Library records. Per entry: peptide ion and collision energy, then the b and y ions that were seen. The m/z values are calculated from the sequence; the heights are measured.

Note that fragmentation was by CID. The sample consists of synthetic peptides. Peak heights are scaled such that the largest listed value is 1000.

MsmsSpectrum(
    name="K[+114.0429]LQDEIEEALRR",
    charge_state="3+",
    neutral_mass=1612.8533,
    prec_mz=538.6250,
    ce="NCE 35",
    moz=[175.119, 258.174, 322.696, 356.229, 387.217, 444.304, 484.288, 485.746, 508.280, 515.341, 565.794, 599.315, 629.823, 644.384, 686.365, 720.378, 728.357, 841.441, 970.484],
    rel_int=[30, 40, 70, 120, 30, 110, 60, 40, 300, 30, 390, 50, 1000, 20, 350, 70, 30, 20, 10],
    annotation=["y(1)", "y(4)^2", "y(5)^2", "b(2)", "y(6)^2", "y(3)", "b(3)", "b(7)^2", "y(8)^2", "y(4)", "y(9)^2", "b(4)", "y(10)^2", "y(5)", "y(11)^2", "b(11)^2", "b(5)", "b(6)", "b(7)"]
)

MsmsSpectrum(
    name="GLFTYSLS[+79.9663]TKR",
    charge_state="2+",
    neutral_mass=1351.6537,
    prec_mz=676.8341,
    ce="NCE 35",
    moz=[303.214, 318.181, 342.676, 386.192, 404.262, 419.229, 467.723, 518.247, 571.260, 582.292, 589.778, 591.781, 648.323, 669.324, 684.344, 771.376, 782.408, 934.439, 949.407, 1035.487, 1178.549, 1182.555],
    rel_int=[80, 90, 20, 30, 370, 340, 100, 410, 460, 1000, 60, 620, 290, 80, 20, 720, 120, 330, 20, 190, 40, 40],
    annotation=["y(2)", "b(3)", "y(5)^2", "y(6)^2", "y(3)", "b(4)", "y(7)^2", "y(8)^2", "y(4)", "b(5)", "b(10)^2", "y(9)^2", "y(10)^2", "b(6)", "y(5)", "y(6)", "b(7)", "y(7)", "b(8)", "y(8)", "b(10)", "y(9)"]
)

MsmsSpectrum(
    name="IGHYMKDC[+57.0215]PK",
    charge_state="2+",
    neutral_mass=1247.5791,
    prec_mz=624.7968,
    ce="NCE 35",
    moz=[244.166, 301.641, 308.172, 389.683, 404.196, 423.202, 471.235, 503.218, 519.223, 539.744, 551.744, 568.255, 602.276, 647.318, 730.370, 778.359, 845.397, 941.422, 1005.428, 1078.481, 1102.481, 1135.502],
    rel_int=[86, 65, 151, 43, 344, 65, 226, 140, 118, 1000, 258, 516, 613, 183, 65, 333, 226, 527, 172, 43, 65, 21],
    annotation=["y(2)", "b(5)^2", "b(3)", "y(6)^2", "y(3)", "b(7)^2", "b(4)", "b(8)^2", "y(4)", "y(8)^2", "b(9)^2", "y(9)^2", "b(5)", "y(5)", "b(6)", "y(6)", "b(7)", "y(7)", "b(8)", "y(8)", "b(9)", "y(9)"]
)

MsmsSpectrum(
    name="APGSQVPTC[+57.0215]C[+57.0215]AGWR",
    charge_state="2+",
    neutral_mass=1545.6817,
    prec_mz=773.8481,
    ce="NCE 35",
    moz=[418.220, 441.209, 489.257, 504.213, 540.278, 649.287, 738.378, 809.318, 910.366, 1007.419, 1106.487, 1129.476, 1234.546, 1372.577, 1378.599],
    rel_int=[20, 40, 10, 30, 150, 20, 120, 20, 20, 1000, 140, 10, 20, 20, 20],
    annotation=["y(3)", "b(5)", "y(4)", "y(8)^2", "b(6)", "y(5)", "b(8)", "y(6)", "y(7)", "y(8)", "y(9)", "b(11)", "y(10)", "b(13)", "y(12)"]
)

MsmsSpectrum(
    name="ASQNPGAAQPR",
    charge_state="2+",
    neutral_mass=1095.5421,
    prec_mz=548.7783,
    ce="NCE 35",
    moz=[175.119, 272.172, 287.135, 348.693, 400.230, 401.178, 405.714, 469.744, 471.267, 498.231, 513.260, 542.305, 599.326, 626.289, 696.379, 697.326, 810.422, 825.385, 922.438, 938.480],
    rel_int=[40, 640, 20, 40, 310, 430, 30, 260, 310, 40, 60, 70, 100, 70, 1000, 440, 240, 400, 10, 10],
    annotation=["y(1)", "y(2)", "b(3)", "y(7)^2", "y(3)", "b(4)", "y(8)^2", "y(9)^2", "y(4)", "b(5)", "y(10)^2", "y(5)", "y(6)", "b(7)", "y(7)", "b(8)", "y(8)", "b(9)", "b(10)", "y(9)"]
)

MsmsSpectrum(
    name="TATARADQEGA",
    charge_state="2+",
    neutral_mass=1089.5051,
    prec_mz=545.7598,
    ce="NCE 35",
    moz=[173.092, 274.140, 276.119, 404.178, 408.204, 459.717, 472.725, 501.278, 519.205, 572.315, 590.242, 687.342, 746.343, 815.401, 817.380, 918.428, 944.443],
    rel_int=[69, 34, 86, 155, 34, 483, 741, 1000, 190, 190, 138, 293, 138, 621, 121, 535, 396],
    annotation=["b(2)", "b(3)", "y(3)", "y(4)", "b(8)^2", "y(9)^2", "b(9)^2", "b(5)", "y(5)", "b(6)", "y(6)", "b(7)", "y(7)", "b(8)", "y(8)", "y(9)", "b(9)"]
)

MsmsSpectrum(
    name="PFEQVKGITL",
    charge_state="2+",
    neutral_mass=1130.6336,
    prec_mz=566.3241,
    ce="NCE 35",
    moz=[233.150, 245.128, 346.234, 374.171, 393.711, 403.255, 444.263, 450.253, 500.777, 502.230, 517.798, 531.350, 601.298, 630.419, 729.393, 758.477, 786.414, 887.520, 899.499, 1000.546, 1034.588],
    rel_int=[573, 427, 37, 354, 12, 49, 49, 61, 476, 354, 37, 512, 780, 329, 207, 305, 73, 1000, 951, 159, 207],
    annotation=["y(2)", "b(2)", "y(3)", "b(3)", "b(7)^2", "y(4)", "y(8)^2", "b(8)^2", "b(9)^2", "b(4)", "y(9)^2", "y(5)", "b(5)", "y(6)", "b(6)", "y(7)", "b(7)", "y(8)", "b(8)", "b(9)", "y(9)"]
)

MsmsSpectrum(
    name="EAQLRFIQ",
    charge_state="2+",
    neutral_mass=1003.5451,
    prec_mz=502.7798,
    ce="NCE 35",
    moz=[147.076, 201.087, 260.160, 299.669, 329.146, 373.203, 402.740, 407.229, 429.745, 438.259, 442.230, 563.330, 598.331, 676.414, 745.399, 804.473, 858.483],
    rel_int=[345, 121, 276, 17, 138, 34, 517, 655, 431, 69, 86, 689, 172, 396, 172, 155, 1000],
    annotation=["y(1)", "b(2)", "y(2)", "b(5)^2", "b(3)", "b(6)^2", "y(6)^2", "y(3)", "b(7)^2", "y(7)^2", "b(4)", "y(4)", "b(5)", "y(5)", "b(6)", "y(6)", "b(7)"]
)

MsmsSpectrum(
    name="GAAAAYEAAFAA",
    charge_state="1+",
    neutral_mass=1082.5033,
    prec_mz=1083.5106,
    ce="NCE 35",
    moz=[634.283, 705.320, 742.341, 776.357, 813.378, 923.426, 994.463],
    rel_int=[20, 70, 30, 220, 20, 740, 1000],
    annotation=["b(7)", "b(8)", "y(7)", "b(9)", "y(8)", "b(10)", "b(11)"]
)